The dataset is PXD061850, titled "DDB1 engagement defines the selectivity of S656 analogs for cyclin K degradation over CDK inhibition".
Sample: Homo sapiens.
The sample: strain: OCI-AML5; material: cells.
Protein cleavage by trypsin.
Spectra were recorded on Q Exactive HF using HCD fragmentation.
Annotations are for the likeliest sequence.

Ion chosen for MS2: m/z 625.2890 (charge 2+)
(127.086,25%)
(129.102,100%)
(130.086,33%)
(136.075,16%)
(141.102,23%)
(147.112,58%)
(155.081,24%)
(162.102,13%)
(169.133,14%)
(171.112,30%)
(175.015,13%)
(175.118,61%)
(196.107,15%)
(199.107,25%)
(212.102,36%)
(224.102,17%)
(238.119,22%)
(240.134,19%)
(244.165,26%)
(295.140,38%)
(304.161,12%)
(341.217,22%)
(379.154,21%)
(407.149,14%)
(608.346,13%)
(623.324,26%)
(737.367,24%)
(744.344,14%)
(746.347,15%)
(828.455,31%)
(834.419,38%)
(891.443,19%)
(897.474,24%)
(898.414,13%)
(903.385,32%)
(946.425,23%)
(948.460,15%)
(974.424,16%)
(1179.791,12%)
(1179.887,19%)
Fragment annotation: 175.118 = y1+ +R | 744.344 = y8+ | 898.414 = y10+ +PG | 238.119 = b3+ +[Delta:H(2)C(2)]-GGP | 295.140 = b4+ +G | 623.324 = y7-CH4SO+ | 737.367 = y9-CH4SO+ | 834.419 = y10-CH4SO+ | 891.443 = y11-CH4SO+ | 948.460 = y12-CH4SO+
Shortlist:
#1 [Delta:H(2)C(2)]-GGPGGPGGPGGPM[Oxidation]GR (confidence 30%)
#2 [Delta:H(2)C(2)]-GGPGGPGGP[Oxidation]GGPMGR (confidence 5%)
Positional isomers that this scan does not fully resolve.